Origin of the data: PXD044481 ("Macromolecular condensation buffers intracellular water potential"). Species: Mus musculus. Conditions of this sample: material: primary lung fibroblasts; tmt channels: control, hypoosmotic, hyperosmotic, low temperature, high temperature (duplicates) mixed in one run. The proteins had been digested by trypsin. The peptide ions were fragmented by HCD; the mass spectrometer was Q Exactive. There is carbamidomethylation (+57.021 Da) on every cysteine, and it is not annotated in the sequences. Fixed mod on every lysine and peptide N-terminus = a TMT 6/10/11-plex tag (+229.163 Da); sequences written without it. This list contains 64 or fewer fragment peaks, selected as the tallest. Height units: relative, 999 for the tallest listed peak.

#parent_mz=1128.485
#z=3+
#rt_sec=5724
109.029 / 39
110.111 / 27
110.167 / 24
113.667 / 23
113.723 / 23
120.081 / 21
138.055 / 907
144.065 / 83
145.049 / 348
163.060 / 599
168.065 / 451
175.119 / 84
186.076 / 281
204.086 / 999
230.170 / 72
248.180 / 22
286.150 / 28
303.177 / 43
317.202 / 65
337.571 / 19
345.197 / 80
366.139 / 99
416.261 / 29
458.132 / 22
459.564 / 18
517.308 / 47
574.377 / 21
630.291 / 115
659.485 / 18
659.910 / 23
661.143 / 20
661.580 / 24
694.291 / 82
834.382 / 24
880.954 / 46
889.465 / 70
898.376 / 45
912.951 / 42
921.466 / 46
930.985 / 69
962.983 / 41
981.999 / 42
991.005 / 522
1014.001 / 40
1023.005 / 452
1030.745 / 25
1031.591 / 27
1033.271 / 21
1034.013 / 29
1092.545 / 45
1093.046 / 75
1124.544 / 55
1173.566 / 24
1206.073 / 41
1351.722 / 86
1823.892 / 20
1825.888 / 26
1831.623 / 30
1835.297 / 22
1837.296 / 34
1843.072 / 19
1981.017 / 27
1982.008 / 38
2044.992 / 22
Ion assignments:
- 120.081: F immonium
- 138.055: HexNAc fragment oxonium
- 144.065: HexNAc fragment oxonium
- 168.065: HexNAc-2H2O oxonium
- 175.119: y1
- 186.076: HexNAc-H2O oxonium
- 204.086: HexNAc oxonium
- 230.170: whole tag
- 286.150: y2-NH3
- 303.177: y2
- 317.202: a1
- 345.197: b1
- 366.139: HexHexNAc oxonium
- 416.261: y3
- 517.308: y4
- 630.291: b4-CH4SO
- 694.291: b4
- 834.382: b6-CH4SO
- 898.376: b6
- 921.466: Y0++
- 1023.005: Y1++
- 1124.544: Y2++
- 2044.992: Y1
Leading candidate: DM(ox)SDGFISN(HexNAc2Hex7)LTIQR with an M+1 precursor [strong, 90%]
Intensity explained: 60% | Bonds covered: 7 of 13 | Species: Mus musculus | Neutral mass: 3382.433 Da (M+1 peak) | Residues whose order the peaks leave open: M2-D4, G5-F6, I7-L10